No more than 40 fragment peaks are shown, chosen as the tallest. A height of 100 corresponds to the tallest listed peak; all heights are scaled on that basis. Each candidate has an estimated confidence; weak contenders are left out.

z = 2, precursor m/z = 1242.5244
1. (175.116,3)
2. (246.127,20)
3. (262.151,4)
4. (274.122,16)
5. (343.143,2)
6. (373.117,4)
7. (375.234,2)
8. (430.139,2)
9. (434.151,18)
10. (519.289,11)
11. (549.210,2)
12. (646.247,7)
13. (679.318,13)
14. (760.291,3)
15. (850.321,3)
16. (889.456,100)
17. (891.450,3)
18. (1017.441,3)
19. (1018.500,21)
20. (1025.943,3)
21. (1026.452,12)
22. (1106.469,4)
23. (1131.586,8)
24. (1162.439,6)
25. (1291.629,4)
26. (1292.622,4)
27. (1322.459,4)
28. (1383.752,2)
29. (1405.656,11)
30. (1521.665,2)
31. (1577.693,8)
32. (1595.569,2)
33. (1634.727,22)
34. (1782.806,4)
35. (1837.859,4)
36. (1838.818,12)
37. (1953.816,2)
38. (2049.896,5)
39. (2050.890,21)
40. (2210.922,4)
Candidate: C[+57.0215]IC[+57.0215]PDGFGGDNC[+57.0215]LEPLC[+57.0215]GSLSR [99%]
Modifications: carbamidomethylation on C1, carbamidomethylation on C3, carbamidomethylation on C12 and carbamidomethylation on C17
Molecular formula: C100H158N30O36S4
Bond coverage: 16 of 21
From protein: Uncharacterized protein (SMACR_05816, A0A8S8ZGC0)
Residues whose order the peaks leave open: C1-I2, G6-F7, G9-D10, P15-L16, G18-S19
Marked peaks:
m/z 889.456: y8
m/z 1634.727: y15
m/z 1018.500: y9
m/z 2050.890: y19
m/z 246.127: a2
m/z 434.151: b3
m/z 274.122: b2
m/z 679.318: y6
m/z 1838.818: y17
m/z 519.289: y5
m/z 1405.656: y12
m/z 1577.693: y14
m/z 1131.586: y10
m/z 2210.922: y20
m/z 1292.622: y11 iso1
m/z 373.117: int C[+57.0215]PD
m/z 1291.629: y11
m/z 262.151: y2
m/z 175.116: y1
m/z 1025.943: y19²⁺
m/z 850.321: b7
m/z 1017.441: y19-NH3²⁺
m/z 1595.569: b14
m/z 430.139: int C[+57.0215]PDG
m/z 375.234: y3
m/z 1953.816: y18

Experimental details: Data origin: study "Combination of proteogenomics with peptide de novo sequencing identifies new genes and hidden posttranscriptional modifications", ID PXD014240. The biological material was derived from Sordaria macrospora. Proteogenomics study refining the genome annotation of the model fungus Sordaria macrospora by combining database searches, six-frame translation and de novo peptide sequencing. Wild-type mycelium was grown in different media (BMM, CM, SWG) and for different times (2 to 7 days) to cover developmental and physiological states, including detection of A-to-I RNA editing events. Proteolysis: trypsin.